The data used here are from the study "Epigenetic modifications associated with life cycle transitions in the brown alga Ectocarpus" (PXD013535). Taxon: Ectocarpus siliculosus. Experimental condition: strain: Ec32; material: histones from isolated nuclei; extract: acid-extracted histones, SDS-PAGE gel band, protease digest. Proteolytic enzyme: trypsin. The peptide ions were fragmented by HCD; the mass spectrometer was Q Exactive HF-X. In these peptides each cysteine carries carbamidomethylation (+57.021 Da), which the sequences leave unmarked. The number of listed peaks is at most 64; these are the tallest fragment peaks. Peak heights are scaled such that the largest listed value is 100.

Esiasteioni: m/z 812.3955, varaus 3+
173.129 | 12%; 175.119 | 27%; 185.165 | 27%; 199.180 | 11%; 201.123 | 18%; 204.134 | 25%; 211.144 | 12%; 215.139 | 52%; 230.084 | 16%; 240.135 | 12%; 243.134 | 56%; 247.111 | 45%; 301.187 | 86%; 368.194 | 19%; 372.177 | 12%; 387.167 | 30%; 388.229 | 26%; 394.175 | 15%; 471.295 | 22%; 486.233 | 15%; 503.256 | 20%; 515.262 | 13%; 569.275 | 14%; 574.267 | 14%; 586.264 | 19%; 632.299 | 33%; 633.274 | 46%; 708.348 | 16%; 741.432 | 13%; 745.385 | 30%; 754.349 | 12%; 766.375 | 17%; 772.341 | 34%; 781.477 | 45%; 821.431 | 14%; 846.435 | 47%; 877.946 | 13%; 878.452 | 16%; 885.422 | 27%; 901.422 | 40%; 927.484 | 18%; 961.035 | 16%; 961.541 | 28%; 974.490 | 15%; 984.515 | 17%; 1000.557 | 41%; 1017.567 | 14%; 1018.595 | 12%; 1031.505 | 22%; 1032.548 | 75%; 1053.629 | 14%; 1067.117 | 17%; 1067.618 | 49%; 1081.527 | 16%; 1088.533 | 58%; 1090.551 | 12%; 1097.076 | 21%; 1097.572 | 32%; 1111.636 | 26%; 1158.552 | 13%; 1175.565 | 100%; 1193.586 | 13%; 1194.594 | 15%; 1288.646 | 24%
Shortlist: {"VM[Oxidation]PAAM[Oxidation]PGVNFLSGGQTLEDAAAR": "99%"}
Chemical formula: C103H167N29O35S2 | Calculated monoisotopic mass: 2434.1621 Da | Precursor error: +1.1 ppm | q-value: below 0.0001 | Protein: fructose-bisphosphate aldolase (FBA1, D7FPZ7) | Order taken from the database: V1-M2, P3-A5, P7-F11
Peak annotations:
173.129 | 12% ?; 175.119 | 27% y1; 185.165 | 27% ?; 199.180 | 11% ?; 201.123 | 18% ?; 204.134 | 25% ?; 211.144 | 12% ?; 215.139 | 52% ?; 230.084 | 16% ?; 240.135 | 12% int(PAA); 243.134 | 56% ?; 247.111 | 45% b2; 301.187 | 86% ?; 368.194 | 19% int(PGVN); 372.177 | 12% ?; 387.167 | 30% int(M[Oxidation]PAA); 388.229 | 26% y4; 394.175 | 15% ?; 471.295 | 22% ?; 486.233 | 15% b5; 503.256 | 20% y5; 515.262 | 13% int(PGVNF); 569.275 | 14% b6-CH4SO; 574.267 | 14% ?; 586.264 | 19% ?; 632.299 | 33% y6; 633.274 | 46% b6; 708.348 | 16% ?; 741.432 | 13% ?; 745.385 | 30% y7; 754.349 | 12% ?; 766.375 | 17% y15-H2O^2; 772.341 | 34% ?; 781.477 | 45% ?; 821.431 | 14% ?; 846.435 | 47% y8; 877.946 | 13% ?; 878.452 | 16% ?; 885.422 | 27% ?; 901.422 | 40% ?; 927.484 | 18% ?; 961.035 | 16% ?; 961.541 | 28% ?; 974.490 | 15% y9; 984.515 | 17% ?; 1000.557 | 41% ?; 1017.567 | 14% ?; 1018.595 | 12% ?; 1031.505 | 22% y10; 1032.548 | 75% ?; 1053.629 | 14% ?; 1067.117 | 17% ?; 1067.618 | 49% ?; 1081.527 | 16% ?; 1088.533 | 58% y11; 1090.551 | 12% ?; 1097.076 | 21% ?; 1097.572 | 32% ?; 1111.636 | 26% ?; 1158.552 | 13% ?; 1175.565 | 100% y12; 1193.586 | 13% ?; 1194.594 | 15% ?; 1288.646 | 24% y13